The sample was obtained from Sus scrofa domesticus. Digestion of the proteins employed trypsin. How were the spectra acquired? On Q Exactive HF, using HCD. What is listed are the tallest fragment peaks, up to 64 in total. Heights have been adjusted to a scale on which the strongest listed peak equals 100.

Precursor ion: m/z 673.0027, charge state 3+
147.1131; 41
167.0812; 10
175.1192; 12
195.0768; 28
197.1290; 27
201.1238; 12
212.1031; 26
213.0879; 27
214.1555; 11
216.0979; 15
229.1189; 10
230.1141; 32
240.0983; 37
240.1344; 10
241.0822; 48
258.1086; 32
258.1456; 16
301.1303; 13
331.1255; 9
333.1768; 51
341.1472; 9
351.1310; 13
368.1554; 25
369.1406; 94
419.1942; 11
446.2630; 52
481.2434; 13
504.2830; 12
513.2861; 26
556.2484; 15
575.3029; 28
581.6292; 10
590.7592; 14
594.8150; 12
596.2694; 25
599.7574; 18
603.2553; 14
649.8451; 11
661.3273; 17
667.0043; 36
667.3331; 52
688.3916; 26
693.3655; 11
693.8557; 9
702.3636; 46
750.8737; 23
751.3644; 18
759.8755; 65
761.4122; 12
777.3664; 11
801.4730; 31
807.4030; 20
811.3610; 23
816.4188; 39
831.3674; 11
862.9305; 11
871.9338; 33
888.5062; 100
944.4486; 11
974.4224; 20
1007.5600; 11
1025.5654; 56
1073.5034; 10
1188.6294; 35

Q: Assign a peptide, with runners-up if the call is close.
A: QEQIDSQYHSLLELGEK
Confidence in the match: very high

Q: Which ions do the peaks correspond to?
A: {"888.5062": "y8+", "369.1406": "b3-NH3+", "759.8755": "y13++", "1025.5654": "y9+", "446.2630": "y4+", "667.3331": "precursor-NH3+++", "333.1768": "y3+", "241.0822": "b2-NH3+", "702.3636": "y12++", "147.1131": "y1+", "816.4188": "y14++", "240.0983": "b2-H2O+", "667.0043": "precursor-H2O+++", "1188.6294": "y10+", "871.9338": "y15-NH3++", "258.1086": "b2+", "230.1141": "a2+", "801.4730": "y7+", "575.3029": "y5+", "513.2861": "y9++", "688.3916": "y6+", "596.2694": "b5-H2O+", "368.1554": "b3-H2O+", "811.3610": "b7-H2O+", "750.8737": "y13-H2O++", "974.4224": "b8-H2O+", "599.7574": "b10-H2O++", "751.3644": "y13-NH3++", "258.1456": "y2-H2O+", "216.0979": "internal SQ", "556.2484": "b9-H2O++", "301.1303": "internal YH", "481.2434": "b4-H2O+", "201.1238": "internal SL", "594.8150": "y10++", "504.2830": "y9-H2O++", "777.3664": "b13-H2O++", "649.8451": "y11-H2O++", "1007.5600": "y9-H2O+", "229.1189": "internal ID", "693.8557": "y12-NH3++", "331.1255": "internal DSQ"}

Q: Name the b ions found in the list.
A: b2.